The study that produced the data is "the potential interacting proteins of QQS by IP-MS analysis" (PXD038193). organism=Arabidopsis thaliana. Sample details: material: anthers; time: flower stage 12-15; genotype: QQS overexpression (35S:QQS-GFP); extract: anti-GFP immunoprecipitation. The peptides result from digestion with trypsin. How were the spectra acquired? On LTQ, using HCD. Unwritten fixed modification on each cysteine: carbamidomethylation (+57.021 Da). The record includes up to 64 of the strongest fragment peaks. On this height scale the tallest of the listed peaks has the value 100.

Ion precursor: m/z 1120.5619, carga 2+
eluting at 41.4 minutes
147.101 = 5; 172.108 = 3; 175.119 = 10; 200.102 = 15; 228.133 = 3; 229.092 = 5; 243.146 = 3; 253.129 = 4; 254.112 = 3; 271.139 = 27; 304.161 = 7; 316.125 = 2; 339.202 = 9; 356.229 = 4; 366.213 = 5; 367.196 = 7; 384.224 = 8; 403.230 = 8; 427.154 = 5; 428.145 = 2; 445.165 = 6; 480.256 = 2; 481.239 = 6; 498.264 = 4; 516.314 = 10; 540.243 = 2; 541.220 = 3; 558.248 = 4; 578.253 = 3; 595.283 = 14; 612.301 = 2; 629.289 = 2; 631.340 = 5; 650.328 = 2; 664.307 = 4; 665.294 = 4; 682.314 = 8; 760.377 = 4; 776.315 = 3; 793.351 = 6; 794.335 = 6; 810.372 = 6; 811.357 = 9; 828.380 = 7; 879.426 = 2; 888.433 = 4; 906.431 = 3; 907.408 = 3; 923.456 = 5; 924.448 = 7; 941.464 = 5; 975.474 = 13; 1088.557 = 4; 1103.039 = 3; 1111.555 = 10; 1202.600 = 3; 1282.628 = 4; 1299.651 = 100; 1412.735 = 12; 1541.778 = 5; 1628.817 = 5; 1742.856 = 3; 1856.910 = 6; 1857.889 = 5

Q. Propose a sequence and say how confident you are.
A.
#1 QAAINNSEIPNLSQEDIVER, firm

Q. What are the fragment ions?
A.
a2	172.108
y1	175.119
b2	200.102
internal-IN	228.133
internal-NN	229.092
a3	243.146
b3-H2O	253.129
b3-NH3	254.112
b3	271.139
y2	304.161
internal-NNS	316.125
a4	356.229
b4-H2O	366.213
b4-NH3	367.196
b4	384.224
y3	403.230
internal-NNSE	445.165
b5-H2O	480.256
b5-NH3	481.239
b5	498.264
y4	516.314
b6-NH3	595.283
y5	631.340
y11²⁺	650.328
b7-NH3	682.314
y6	760.377
b8-H2O	810.372
b8-NH3	811.357
b8	828.380
y7	888.433
b9-H2O	923.456
b9-NH3	924.448
b9	941.464
y8	975.474
y9	1088.557
precursor-H2O²⁺	1111.555
y10	1202.600
y11-NH3	1282.628
y11	1299.651
y12	1412.735
y13	1541.778
y14	1628.817
y15	1742.856
y16	1856.910

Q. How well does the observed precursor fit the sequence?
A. Compared with the calculated m/z (1120.5613), the error amounts to +0.5 ppm.

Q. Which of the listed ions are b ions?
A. b2, b3, b4, b5, b8 and b9.